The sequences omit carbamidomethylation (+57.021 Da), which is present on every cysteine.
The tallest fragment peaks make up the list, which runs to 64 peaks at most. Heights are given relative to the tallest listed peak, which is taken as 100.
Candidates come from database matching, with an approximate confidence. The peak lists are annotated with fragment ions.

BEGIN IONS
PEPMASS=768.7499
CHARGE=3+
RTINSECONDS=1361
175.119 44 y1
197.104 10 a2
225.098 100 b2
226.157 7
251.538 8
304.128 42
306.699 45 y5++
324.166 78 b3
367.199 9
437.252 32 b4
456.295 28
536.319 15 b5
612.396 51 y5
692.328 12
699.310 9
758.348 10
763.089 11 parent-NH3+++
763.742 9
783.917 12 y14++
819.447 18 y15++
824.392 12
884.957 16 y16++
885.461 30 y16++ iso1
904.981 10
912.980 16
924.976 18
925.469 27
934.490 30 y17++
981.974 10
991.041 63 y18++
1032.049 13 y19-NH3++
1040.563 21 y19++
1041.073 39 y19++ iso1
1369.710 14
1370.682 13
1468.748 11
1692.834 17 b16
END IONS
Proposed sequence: SHVIVMAATNRPNSVDPALRR
Posterior probability: 0.90
Modifications: none | Elemental formula: C97H166N34O29S | Explained intensity: 71% | Bond coverage: 8 of 20

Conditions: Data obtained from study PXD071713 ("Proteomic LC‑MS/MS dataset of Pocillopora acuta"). The sample was prepared from Pocillopora acuta. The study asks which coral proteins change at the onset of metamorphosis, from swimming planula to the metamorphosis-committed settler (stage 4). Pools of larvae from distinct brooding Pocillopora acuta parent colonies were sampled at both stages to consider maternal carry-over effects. Conditions of this sample: material: whole larvae (pool of 10); time: stage 4 settler. Cleaved with trypsin. The fragmentation method was HCD, and the measurements were made on Q Exactive HF.